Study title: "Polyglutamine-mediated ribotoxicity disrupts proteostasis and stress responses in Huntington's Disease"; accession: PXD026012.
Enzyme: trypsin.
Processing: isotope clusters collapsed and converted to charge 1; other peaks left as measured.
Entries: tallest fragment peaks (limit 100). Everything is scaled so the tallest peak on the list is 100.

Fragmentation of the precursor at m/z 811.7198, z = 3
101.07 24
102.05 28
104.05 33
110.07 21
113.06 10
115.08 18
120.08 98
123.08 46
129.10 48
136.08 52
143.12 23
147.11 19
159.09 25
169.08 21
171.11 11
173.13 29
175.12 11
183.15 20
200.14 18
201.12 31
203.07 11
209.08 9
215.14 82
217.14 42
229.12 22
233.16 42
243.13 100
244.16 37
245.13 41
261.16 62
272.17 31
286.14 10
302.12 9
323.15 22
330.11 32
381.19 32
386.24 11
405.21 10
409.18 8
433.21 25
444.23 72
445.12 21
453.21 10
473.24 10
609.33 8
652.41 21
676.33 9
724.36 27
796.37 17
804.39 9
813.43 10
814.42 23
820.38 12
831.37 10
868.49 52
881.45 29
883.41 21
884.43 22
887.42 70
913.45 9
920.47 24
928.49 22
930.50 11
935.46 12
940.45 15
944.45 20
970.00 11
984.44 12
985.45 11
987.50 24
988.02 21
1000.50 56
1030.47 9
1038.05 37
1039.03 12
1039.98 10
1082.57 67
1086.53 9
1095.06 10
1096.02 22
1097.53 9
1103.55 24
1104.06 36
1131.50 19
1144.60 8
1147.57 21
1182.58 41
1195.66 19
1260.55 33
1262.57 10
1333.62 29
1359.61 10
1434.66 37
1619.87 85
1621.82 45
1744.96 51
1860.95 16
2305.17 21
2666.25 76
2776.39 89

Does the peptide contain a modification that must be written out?
No modification to report.

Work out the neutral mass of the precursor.
2432.138 Da, where the mass equals 3 times (m/z − 1.00728).

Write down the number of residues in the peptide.
Residues: 21.

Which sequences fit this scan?
IEIDNGDELTADFLYDEVHPK
Confidence: 99%

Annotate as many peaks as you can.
{"243.13": "b2", "120.08": "F immonium", "215.14": "a2", "887.42": "y7", "1000.50": "y8", "136.08": "Y immonium", "129.10": "y1-H2O", "1434.66": "y12", "244.16": "y2", "1333.62": "y11", "102.05": "E immonium", "724.36": "y6", "1096.02": "y19++", "110.07": "H immonium", "1147.57": "y9", "147.11": "y1", "1262.57": "y10", "1030.47": "y18-H2O++", "609.33": "y5"}

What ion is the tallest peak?
The peak at m/z 243.13 is assigned to b2, which represents the first 2 residues (IE), charge 1+.

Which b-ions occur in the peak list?
b2.